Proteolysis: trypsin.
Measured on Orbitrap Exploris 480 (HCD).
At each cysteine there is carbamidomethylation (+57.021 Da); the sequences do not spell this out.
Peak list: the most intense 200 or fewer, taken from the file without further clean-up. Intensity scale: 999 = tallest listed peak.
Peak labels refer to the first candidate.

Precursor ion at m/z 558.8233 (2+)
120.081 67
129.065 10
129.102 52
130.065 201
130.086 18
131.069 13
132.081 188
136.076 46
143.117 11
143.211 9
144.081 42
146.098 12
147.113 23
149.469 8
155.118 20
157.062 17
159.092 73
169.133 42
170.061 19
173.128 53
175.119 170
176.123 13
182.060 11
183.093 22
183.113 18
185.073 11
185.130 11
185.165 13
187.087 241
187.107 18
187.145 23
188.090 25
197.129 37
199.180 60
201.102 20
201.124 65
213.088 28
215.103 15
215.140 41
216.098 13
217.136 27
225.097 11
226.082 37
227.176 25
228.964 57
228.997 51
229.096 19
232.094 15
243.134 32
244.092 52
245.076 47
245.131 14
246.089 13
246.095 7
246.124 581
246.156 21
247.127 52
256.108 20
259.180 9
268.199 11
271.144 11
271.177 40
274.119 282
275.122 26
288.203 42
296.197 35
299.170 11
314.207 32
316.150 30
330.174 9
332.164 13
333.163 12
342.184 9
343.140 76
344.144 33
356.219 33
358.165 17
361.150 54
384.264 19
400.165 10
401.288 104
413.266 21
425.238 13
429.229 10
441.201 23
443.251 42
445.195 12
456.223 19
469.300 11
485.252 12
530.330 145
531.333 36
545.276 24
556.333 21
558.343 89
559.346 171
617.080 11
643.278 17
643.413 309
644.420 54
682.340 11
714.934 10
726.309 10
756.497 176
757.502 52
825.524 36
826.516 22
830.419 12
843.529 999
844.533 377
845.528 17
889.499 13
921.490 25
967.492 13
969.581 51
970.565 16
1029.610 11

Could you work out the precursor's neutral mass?
1115.632 Da, i.e. (m/z − 1.00728) × 2.

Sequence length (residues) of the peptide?
Number of residues: 9.

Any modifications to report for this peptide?
No, none.

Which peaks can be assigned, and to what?
159.092 -> imm W, 173.128 -> internal SL-28, 175.119 -> y1, 176.123 -> y1 isotope, 183.113 -> internal SL-18, 199.180 -> internal LL-28, 201.124 -> internal SL, 215.140 -> internal LE-28, 227.176 -> internal LL, 243.134 -> internal LE, 246.124 -> a2, 247.127 -> a2 isotope, 256.108 -> b2-18, 271.177 -> y2-17, 274.119 -> b2, 275.122 -> b2 isotope, 288.203 -> y2, 296.197 -> internal SLL-18, 314.207 -> internal SLL, 343.140 -> b3-18, 344.144 -> b3-18 isotope, 356.219 -> internal LLE, 361.150 -> b3, 384.264 -> y3-17, 401.288 -> y3, 413.266 -> y7-18^2+, 443.251 -> internal SLLE, 456.223 -> b4-18, 469.300 -> internal LLEL, 530.330 -> y4, 531.333 -> y4 isotope, 643.413 -> y5, 644.420 -> y5 isotope, 756.497 -> y6, 757.502 -> y6 isotope, 825.524 -> y7-18, 843.529 -> y7, 844.533 -> y7 isotope, 1029.610 -> y8

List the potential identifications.
SWSLLELIR, 0.90; else SWSILELLR, 0.10

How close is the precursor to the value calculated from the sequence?
From the calculated m/z, 558.8242, an error of -1.7 ppm follows.

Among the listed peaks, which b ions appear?
b2 and b3.

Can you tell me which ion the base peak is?
The ion y7 gives the peak at m/z 843.529; it corresponds to the last 7 residues (SLLELIR), charge 1+.